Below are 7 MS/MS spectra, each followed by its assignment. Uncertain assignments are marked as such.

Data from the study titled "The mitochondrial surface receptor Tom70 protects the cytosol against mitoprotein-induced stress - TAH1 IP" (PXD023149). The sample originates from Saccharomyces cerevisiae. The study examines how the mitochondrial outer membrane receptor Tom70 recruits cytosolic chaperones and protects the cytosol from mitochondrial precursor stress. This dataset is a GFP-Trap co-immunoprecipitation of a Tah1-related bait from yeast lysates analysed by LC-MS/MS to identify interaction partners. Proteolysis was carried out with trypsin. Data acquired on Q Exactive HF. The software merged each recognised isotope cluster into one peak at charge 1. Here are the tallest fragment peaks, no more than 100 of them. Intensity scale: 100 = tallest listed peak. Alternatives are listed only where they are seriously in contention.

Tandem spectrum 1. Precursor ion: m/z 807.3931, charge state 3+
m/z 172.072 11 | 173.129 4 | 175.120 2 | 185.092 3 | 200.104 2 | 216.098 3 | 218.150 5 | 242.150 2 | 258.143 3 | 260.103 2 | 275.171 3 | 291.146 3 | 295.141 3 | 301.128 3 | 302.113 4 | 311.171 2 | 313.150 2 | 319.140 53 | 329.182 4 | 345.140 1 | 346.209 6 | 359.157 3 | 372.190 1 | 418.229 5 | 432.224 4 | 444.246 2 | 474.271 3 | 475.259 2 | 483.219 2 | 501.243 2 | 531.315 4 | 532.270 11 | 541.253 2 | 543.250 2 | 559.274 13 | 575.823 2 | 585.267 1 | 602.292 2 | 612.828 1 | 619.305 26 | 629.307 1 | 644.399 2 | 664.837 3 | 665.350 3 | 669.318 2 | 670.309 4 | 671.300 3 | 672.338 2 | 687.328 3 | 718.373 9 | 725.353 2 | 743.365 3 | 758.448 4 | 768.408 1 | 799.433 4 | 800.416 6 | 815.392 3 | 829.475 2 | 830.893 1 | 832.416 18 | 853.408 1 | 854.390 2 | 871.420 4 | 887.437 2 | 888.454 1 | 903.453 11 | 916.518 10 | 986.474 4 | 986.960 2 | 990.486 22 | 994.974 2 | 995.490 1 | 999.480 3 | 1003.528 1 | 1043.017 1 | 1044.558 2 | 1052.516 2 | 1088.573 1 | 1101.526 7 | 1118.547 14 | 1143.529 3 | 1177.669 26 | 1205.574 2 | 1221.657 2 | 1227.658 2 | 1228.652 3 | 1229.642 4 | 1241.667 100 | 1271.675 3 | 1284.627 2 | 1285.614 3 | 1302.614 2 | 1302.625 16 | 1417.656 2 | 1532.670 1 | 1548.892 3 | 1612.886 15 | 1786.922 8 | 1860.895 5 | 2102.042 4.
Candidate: NGFIQSLKDDPSQSANVSGEAQK 75%
Peak identities: 172.07 (b2), 185.09 (internal-PS), 200.10 (internal-AQ), 216.10 (internal-QS), 242.15 (internal-IQ), 258.14 (y2-NH3), 275.17 (y2), 291.15 (a3), 295.14 (internal-PSQ-H2O), 301.13 (b3-H2O), 302.11 (b3-NH3), 313.15 (internal-PSQ), 319.14 (b3), 329.18 (y3-NH3), 345.14 (internal-SGEA), 346.21 (y3), 359.16 (internal-KDD), 372.19 (internal-SANV), 432.22 (b4), 444.25 (internal-SLKD), 532.27 (y5), 585.27 (internal-PSQSAN), 619.31 (y6), 629.31 (b6-H2O), 718.37 (y7), 815.39 (y8-NH3), 830.89 (y16++), 832.42 (y8), 887.44 (y17++), 903.45 (y9), 986.47 (y19-NH3++), 990.49 (y10), 994.97 (y19++), 1003.53 (b9), 1043.02 (y20-NH3++), 1101.53 (b10-NH3), 1118.55 (b10), 1205.57 (y12), 1284.63 (b12-H2O), 1285.61 (b12-NH3), 1302.63 (b12), 1417.66 (y14), 1532.67 (y15), 1860.90 (y18), 2102.04 (y20)

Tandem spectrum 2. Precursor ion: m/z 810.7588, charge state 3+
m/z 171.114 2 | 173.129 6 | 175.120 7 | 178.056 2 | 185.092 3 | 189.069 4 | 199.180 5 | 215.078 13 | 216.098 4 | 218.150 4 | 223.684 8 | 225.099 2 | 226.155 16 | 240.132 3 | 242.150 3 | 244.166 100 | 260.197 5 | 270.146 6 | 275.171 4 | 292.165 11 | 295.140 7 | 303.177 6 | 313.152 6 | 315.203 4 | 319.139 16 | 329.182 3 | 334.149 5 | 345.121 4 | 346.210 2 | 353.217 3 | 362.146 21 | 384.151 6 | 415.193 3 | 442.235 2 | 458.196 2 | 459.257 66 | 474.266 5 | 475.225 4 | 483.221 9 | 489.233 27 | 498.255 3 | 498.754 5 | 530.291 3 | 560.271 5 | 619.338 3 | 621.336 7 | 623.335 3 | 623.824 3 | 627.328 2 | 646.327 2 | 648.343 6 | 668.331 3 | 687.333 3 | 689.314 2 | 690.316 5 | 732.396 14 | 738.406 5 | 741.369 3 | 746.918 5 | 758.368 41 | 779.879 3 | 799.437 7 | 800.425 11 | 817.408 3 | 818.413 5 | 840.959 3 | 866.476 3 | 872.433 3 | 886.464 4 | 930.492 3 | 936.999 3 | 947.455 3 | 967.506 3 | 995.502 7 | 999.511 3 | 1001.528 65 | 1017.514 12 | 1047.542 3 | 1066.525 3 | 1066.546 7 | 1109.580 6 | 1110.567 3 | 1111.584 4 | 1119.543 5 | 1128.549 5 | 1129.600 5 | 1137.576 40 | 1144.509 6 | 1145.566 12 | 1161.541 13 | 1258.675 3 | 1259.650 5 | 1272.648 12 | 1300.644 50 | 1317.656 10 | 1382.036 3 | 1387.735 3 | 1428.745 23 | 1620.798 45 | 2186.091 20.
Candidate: RPWLGQQEAAYKPTAPLYDPK as its M+1 isotope 90%
Bonds covered: 9 of 20
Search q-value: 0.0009
Stretches of unproven order: R1-Q6, P13-A15, P16-D19, P20-K21
Peak identities: 226.16 (y2-H2O), 244.17 (y2), 270.15 (internal-PTA), 489.23 (internal-PLYD), 498.26 (b8++), 498.75 (b8++ M+1), 732.40 (y6), 738.41 (b6), 866.48 (b7), 886.46 (y8-H2O), 967.51 (a8), 995.50 (b8), 1001.53 (y9), 1066.55 (b9), 1109.58 (a10), 1128.55 (y20-NH3++), 1137.58 (b10), 1272.65 (a11), 1300.64 (b11), 1428.75 (b12), 2186.09 (b19)

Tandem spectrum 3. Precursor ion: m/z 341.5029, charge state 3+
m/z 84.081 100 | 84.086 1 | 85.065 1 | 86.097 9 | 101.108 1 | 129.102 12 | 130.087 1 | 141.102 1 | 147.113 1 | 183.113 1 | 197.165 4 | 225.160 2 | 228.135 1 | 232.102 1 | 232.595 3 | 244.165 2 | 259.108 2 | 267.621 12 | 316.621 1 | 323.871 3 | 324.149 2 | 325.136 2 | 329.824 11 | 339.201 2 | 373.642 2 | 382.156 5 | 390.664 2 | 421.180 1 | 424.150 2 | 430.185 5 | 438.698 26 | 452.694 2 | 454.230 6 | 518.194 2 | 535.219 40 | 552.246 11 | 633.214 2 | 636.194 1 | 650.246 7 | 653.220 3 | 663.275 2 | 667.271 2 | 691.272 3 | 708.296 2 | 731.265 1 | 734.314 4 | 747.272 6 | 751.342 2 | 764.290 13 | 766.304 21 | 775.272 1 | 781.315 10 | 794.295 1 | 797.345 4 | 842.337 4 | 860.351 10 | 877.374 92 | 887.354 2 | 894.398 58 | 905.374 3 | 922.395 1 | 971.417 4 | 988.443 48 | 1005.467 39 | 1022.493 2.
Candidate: KLNDAQAPK with a calcium ion in place of two protons (+37.947 Da) (unlocalised) 90%
Peak identities: 84.08 (imm(K-NH3)), 86.10 (imm(L/I)), 101.11 (a1), 129.10 (y1-H2O), 130.09 (y1-NH3), 147.11 (y1), 225.16 (b2-NH3), 244.17 (y2), 325.14 (y6-H2O++), 339.20 (b3-NH3), 382.16 (y7-H2O++), 430.19 (b8-NH3++), 438.70 (b8++), 650.25 (y6-NH3), 667.27 (y6), 691.27 (b6-NH3), 708.30 (b6), 764.29 (y7-NH3), 781.32 (y7), 877.37 (y8-NH3), 894.40 (y8), 1022.49 (precursor)

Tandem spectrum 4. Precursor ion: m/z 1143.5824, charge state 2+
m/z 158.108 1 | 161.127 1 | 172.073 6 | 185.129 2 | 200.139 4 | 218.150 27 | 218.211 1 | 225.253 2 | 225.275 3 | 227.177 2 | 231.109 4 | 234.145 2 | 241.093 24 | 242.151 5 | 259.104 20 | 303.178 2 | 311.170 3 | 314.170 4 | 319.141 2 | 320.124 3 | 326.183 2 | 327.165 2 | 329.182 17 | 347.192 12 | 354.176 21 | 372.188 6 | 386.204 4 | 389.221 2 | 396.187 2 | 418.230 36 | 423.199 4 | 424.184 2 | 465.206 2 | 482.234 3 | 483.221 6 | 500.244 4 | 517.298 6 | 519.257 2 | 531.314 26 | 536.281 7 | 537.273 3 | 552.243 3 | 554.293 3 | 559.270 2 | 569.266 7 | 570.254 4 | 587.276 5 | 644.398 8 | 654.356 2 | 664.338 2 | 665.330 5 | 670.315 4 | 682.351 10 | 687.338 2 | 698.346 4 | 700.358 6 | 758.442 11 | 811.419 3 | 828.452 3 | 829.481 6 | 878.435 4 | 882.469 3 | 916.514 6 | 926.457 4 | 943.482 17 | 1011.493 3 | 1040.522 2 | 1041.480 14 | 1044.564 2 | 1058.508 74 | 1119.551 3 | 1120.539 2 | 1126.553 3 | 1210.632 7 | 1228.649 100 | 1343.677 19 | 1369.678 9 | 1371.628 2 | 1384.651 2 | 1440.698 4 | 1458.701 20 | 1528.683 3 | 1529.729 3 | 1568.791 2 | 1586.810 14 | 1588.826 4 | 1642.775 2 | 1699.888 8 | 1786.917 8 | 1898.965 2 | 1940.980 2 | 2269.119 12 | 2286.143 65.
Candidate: NGSIQSLKDDPSQSANLLAEAK 75%
Peak identities: 172.07 (b2), 185.13 (internal-LA), 200.14 (y2-H2O), 218.15 (y2), 227.18 (internal-LL), 231.11 (a3), 241.09 (b3-H2O), 242.15 (internal-IQ), 259.10 (b3), 314.17 (internal-LAE), 329.18 (y3-H2O), 347.19 (y3), 354.18 (b4-H2O), 372.19 (b4), 386.20 (internal-GSIQ), 418.23 (y4), 482.23 (b5-H2O), 483.22 (b5-NH3), 500.24 (b5), 531.31 (y5), 569.27 (b6-H2O), 570.25 (b6-NH3), 587.28 (b6), 644.40 (y6), 682.35 (b7-H2O), 700.36 (b7), 758.44 (y7), 811.42 (b8-NH3), 828.45 (b8), 829.48 (y8), 878.44 (b17++), 916.51 (y9), 926.46 (b9-NH3), 943.48 (b9), 1041.48 (b10-NH3), 1044.56 (y10), 1058.51 (b10), 1210.63 (y12-H2O), 1228.65 (y12), 1343.68 (y13), 1440.70 (y14-H2O), 1458.70 (y14), 1568.79 (y15-H2O), 1586.81 (y15), 1642.78 (b16), 1699.89 (y16), 1786.92 (y17), 2286.14 (precursor)

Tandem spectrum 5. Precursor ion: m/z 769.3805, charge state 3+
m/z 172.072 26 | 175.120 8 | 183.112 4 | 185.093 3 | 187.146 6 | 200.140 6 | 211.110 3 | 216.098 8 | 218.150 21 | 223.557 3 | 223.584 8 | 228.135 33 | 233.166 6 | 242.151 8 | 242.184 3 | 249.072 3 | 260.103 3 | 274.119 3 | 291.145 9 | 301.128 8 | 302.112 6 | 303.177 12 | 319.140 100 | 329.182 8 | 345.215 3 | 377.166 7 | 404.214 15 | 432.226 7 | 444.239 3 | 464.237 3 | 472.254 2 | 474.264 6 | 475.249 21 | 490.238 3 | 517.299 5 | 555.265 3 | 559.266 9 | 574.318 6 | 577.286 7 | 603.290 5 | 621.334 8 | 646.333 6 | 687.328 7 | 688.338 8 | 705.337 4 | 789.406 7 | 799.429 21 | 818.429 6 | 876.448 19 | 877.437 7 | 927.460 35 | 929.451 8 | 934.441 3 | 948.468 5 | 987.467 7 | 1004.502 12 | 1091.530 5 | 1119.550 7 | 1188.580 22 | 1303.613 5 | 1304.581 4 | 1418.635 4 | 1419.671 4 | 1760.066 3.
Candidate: NGFIQSLKDDPSQSTNGLGEAK 75%
Peak identities: 172.07 (b2), 185.09 (internal-PS), 200.14 (y2-H2O), 216.10 (internal-QS), 218.15 (y2), 228.14 (internal-GLG), 242.15 (internal-IQ), 242.18 (internal-LK), 291.15 (a3), 301.13 (b3-H2O), 302.11 (b3-NH3), 319.14 (b3), 329.18 (y3-H2O), 404.21 (y4), 432.23 (b4), 517.30 (y5), 574.32 (y6), 789.41 (y8), 876.45 (y9), 929.45 (y18-NH3++), 987.47 (y10-NH3), 1004.50 (y10), 1091.53 (y11), 1188.58 (y12), 1303.61 (y13), 1418.64 (y14)

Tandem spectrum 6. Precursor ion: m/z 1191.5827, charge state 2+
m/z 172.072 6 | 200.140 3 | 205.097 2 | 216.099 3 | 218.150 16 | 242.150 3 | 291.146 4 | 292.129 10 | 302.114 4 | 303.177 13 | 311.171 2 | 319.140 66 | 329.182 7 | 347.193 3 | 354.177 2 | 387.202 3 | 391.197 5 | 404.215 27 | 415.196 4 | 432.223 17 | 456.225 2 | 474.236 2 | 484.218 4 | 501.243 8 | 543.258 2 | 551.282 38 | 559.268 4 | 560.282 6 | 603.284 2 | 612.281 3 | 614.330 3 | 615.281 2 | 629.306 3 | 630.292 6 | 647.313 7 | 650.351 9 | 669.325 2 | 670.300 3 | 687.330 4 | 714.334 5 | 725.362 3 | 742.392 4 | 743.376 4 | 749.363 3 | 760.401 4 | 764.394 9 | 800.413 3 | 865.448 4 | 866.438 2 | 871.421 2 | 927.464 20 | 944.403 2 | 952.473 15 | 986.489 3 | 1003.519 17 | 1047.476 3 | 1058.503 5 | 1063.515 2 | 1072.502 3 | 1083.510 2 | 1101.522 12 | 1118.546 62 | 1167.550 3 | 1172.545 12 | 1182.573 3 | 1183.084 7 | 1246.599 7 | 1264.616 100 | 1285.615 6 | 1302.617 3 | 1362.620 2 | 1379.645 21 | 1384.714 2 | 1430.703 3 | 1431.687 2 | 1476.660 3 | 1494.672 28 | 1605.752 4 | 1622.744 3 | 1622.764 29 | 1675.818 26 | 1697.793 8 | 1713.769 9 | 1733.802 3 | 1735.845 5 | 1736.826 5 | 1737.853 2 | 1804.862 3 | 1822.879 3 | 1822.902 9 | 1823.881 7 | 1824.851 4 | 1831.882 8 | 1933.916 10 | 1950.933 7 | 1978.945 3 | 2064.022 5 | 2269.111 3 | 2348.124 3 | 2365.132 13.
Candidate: NGFIQSLKDDPSQSTNVFGEAK 75%
Peak identities: 172.07 (b2), 200.14 (y2-H2O), 205.10 (internal-GF), 216.10 (internal-QS), 218.15 (y2), 242.15 (internal-IQ), 291.15 (a3), 302.11 (b3-NH3), 319.14 (b3), 329.18 (y3-H2O), 347.19 (y3), 404.22 (y4), 415.20 (b4-NH3), 432.22 (b4), 543.26 (b5-NH3), 551.28 (y5), 560.28 (b5), 629.31 (b6-H2O), 630.29 (b6-NH3), 647.31 (b6), 650.35 (y6), 742.39 (b7-H2O), 743.38 (b7-NH3), 760.40 (b7), 764.39 (y7), 865.45 (y8), 952.47 (y9), 986.49 (b9-NH3), 1003.52 (b9), 1063.52 (y10-NH3), 1101.52 (b10-NH3), 1118.55 (b10), 1182.57 (precursor-H2O++), 1246.60 (y12-H2O), 1264.62 (y12), 1285.62 (b12-NH3), 1362.62 (y13-NH3), 1379.65 (y13), 1430.70 (b13), 1476.66 (y14-H2O), 1494.67 (y14), 1605.75 (y15-NH3), 1622.76 (y15), 1735.85 (y16), 1804.86 (y17-H2O), 1822.88 (y17), 1831.88 (b17), 1933.92 (y18-NH3), 1950.93 (y18), 1978.95 (b18), 2064.02 (y19)

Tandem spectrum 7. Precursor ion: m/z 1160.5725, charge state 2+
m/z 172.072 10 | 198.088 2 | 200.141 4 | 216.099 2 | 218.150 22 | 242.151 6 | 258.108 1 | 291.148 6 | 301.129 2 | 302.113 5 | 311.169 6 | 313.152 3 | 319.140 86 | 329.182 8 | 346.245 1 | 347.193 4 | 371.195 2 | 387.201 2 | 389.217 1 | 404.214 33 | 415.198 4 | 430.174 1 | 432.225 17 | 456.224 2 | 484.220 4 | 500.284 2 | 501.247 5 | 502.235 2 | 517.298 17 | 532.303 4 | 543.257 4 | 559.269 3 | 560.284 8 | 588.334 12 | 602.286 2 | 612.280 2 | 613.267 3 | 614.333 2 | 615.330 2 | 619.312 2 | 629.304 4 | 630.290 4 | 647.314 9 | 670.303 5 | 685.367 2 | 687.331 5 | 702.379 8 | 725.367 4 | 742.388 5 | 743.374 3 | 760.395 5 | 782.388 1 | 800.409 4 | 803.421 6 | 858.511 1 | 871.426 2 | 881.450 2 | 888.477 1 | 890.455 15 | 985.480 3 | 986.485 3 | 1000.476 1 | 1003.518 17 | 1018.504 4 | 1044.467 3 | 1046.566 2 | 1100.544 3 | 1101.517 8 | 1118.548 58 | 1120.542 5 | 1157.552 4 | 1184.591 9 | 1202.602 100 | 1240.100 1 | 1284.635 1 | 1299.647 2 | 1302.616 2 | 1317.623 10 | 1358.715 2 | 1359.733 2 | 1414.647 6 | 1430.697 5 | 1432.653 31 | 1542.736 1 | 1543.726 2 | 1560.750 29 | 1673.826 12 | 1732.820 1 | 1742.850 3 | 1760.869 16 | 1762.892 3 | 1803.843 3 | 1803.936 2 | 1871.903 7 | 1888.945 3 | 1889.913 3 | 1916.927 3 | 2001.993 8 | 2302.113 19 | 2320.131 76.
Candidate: NGFIQSLKDDPSQSTNALGEAK 75%
Peak identities: 172.07 (b2), 198.09 (internal-QS-H2O), 200.14 (y2-H2O), 216.10 (internal-QS), 218.15 (y2), 242.15 (internal-IQ), 258.11 (internal-GEA), 291.15 (a3), 301.13 (b3-H2O), 302.11 (b3-NH3), 313.15 (internal-PSQ), 319.14 (b3), 329.18 (y3-H2O), 347.19 (y3), 371.20 (internal-ALGE), 389.22 (internal-FIQ), 404.21 (y4), 415.20 (b4-NH3), 432.23 (b4), 517.30 (y5), 543.26 (b5-NH3), 560.28 (b5), 588.33 (y6), 629.30 (b6-H2O), 630.29 (b6-NH3), 647.31 (b6), 702.38 (y7), 742.39 (b7-H2O), 743.37 (b7-NH3), 760.40 (b7), 803.42 (y8), 890.46 (y9), 986.49 (b9-NH3), 1003.52 (b9), 1018.50 (y10), 1100.54 (b10-H2O), 1101.52 (b10-NH3), 1118.55 (b10), 1184.59 (y12-H2O), 1202.60 (y12), 1284.64 (b12-H2O), 1302.62 (b12), 1317.62 (y13), 1414.65 (y14-H2O), 1430.70 (b13), 1432.65 (y14), 1542.74 (y15-H2O), 1543.73 (y15-NH3), 1560.75 (y15), 1673.83 (y16), 1732.82 (b16), 1742.85 (y17-H2O), 1760.87 (y17), 1803.84 (b17), 1871.90 (y18-NH3), 1888.95 (y18), 1916.93 (b18), 2001.99 (y19), 2320.13 (precursor)